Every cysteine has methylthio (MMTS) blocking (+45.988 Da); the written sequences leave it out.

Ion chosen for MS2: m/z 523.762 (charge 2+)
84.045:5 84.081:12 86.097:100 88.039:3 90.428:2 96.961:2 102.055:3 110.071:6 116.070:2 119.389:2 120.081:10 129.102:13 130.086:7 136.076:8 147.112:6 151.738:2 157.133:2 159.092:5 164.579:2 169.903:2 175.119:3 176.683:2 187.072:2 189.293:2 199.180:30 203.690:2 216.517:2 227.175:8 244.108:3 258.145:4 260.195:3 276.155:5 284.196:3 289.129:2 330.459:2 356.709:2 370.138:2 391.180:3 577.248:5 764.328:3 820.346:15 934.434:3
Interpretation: ILGWGEDEK
ID confidence: 0.99
Elemental formula: C47H71N11O16
Intensity explained: 78%
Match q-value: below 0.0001
From protein: Cathepsin B (LOC103512056, A0A1S4EF85)
Species: Diaphorina citri
Measured neutral mass: 1045.509 Da
Peak assignments: 147.112 y1 | 276.155 y2 | 391.180 y3 | 577.248 y5 | 289.129 y5++ | 820.346 y7 | 227.175 b2 | 284.196 b3 | 129.102 y1-H2O | 130.086 y1-NH3 | 258.145 y2-H2O | 199.180 a2 | 187.072 int(GE) | 244.108 int(GW) | 84.045 Imm-E-H2O | 84.081 Imm-K-NH3 | 86.097 Imm-L/I | 88.039 Imm-D | 102.055 Imm-E | 159.092 Imm-W

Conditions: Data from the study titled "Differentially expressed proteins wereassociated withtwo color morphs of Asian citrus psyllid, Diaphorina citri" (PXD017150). Biological source: Diaphorina citri. Protein digestion was performed with trypsin. The instrument was Q Exactive.